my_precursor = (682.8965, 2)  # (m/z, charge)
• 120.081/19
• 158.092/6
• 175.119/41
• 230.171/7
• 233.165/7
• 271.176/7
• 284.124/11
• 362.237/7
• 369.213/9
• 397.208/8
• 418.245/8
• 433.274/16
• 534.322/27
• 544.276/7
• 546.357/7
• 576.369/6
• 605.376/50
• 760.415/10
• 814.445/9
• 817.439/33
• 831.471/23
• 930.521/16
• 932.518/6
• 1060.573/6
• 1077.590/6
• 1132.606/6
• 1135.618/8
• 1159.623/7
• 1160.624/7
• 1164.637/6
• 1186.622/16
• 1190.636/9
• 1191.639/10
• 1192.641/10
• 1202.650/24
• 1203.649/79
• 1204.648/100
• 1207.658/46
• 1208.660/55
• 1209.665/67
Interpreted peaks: 175.119 = y1 +R, 605.376 = y5, 831.471 = y7 +PE, 932.518 = y8 +T, 362.237 = b1 +(+304.21)-G, 433.274 = b2 +A, 534.322 = b3 +T, 760.415 = b5 +PE, 817.439 = b6 +G, 930.521 = b7 +I, 1077.590 = b8 +F, 158.092 = y1-NH3, 271.176 = y2-NH3, 418.245 = y3-NH3, 814.445 = y7-NH3, 284.124 = internal PEG, 397.208 = internal PEGI, 544.276 = internal PEGIF, 120.081 = immonium F
Top hit: (+304.21)-GATPEGIFLR
How sure: confident, 99%
Molecular formula: C56[13C]7H102N14[15N]2O17 | Calculated mass: 1363.7784 Da | Precursor mass error: +0.0 ppm | Bond coverage: 8 of 9 | From protein: Golgi-specific brefeldin A-resistance guanine nucleotide exchange factor 1 (GBF1, Q92538) | Location: 908-917 | Order not shown by the fragments: P4-E5

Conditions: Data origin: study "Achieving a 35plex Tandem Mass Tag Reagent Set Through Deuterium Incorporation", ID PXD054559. Organism of origin: Homo sapiens. Digested with trypsin. The experiment used HCD for fragmentation.